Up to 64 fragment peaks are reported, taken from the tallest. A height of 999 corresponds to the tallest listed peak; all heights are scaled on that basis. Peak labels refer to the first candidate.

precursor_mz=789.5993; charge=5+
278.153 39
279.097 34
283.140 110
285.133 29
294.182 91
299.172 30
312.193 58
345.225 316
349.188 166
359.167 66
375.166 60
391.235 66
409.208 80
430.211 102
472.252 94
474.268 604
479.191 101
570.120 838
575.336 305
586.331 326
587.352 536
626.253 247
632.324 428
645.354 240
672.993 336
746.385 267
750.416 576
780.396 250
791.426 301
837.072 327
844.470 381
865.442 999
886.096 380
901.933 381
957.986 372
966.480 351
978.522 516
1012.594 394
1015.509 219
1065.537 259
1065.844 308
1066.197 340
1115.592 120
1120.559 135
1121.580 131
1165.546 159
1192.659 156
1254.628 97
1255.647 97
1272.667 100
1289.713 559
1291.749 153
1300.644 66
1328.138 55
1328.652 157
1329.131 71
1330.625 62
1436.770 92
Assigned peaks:
345.225 → y3 +GLR
474.268 → y4 +E
587.352 → y5 +L
294.182 → y5²⁺
750.416 → y6 +Y
865.442 → y7 +D
978.522 → y8 +L
1192.659 → y10 +TL
1289.713 → y11 +P
645.354 → y11²⁺
1436.770 → y12 +F
957.986 → y16²⁺
1012.594 → b8
575.336 → b9²⁺ +H
901.933 → b14²⁺
1015.509 → b16²⁺ +KV
1328.138 → b21²⁺
1120.559 → y19-NH3²⁺
279.097 → int. YD
285.133 → int. HF
312.193 → int. PTL
479.191 → int. PDEH
626.253 → int. PDEHF
Top candidate: TRQTWLLLHMYDEDKVPDEHFPTLLDYLEGLR
Match probability: 90%
Other contenders: none close
PTMs: none; Calculated monoisotopic mass: 3942.9615 Da; Precursor mass error: -0.3 ppm; Intensity explained: 50%; Cleavages seen: 13 of 31; Protein match: Cholesin (Chlsn, Q9CXL3); Precursor neutral mass: 3942.960 Da

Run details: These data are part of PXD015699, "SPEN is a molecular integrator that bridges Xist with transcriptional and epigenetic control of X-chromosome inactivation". Species of origin: Mus musculus. The sample: material: nuclear extract; extract: GFP-trap immunoprecipitate. Digest: trypsin. The spectra come from Q Exactive HF-X, and fragmentation was by HCD.